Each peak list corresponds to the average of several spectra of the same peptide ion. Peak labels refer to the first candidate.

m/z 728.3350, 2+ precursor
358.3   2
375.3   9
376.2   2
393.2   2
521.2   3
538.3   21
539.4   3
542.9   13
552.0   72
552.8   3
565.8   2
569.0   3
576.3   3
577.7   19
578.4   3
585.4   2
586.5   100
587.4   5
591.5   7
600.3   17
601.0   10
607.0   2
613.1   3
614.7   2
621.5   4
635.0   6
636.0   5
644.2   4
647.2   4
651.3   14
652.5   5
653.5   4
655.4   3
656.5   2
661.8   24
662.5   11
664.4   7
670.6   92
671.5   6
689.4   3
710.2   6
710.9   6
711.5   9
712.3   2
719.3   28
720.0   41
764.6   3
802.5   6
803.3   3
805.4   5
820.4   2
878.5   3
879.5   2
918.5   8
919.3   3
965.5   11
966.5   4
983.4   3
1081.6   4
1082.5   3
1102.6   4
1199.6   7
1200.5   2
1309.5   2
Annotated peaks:
586.5,y10-H3PO4++
552.0,y9++
719.3,prec-H2O++
538.3,y4
651.3,y5
542.9,y9-H2O++
965.5,y8
375.3,y3
918.5,b8
652.5,y5 13C
805.4,b7
1081.6,b9
1102.6,y9
966.5,y8 13C
521.2,y4-NH3
919.3,b8 13C
539.4,y4 13C
1082.5,b9 13C
983.4,b9-H3PO4
878.5,y7
393.2,b4-H3PO4
1309.5,b11
376.2,y3 13C
820.4,b8-H3PO4
Putative peptide: VSS(ph)HSNLLYNNK 0.85 / VS(ph)SHSNLLYNNK 0.10
PTMs: phosphorylation on S3 | Formula: C59H95N18O23P

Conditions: The biological material was derived from Plasmodium falciparum. Which fragmentation method? CID. The fragment scans are low resolution (about ±0.5 m/z).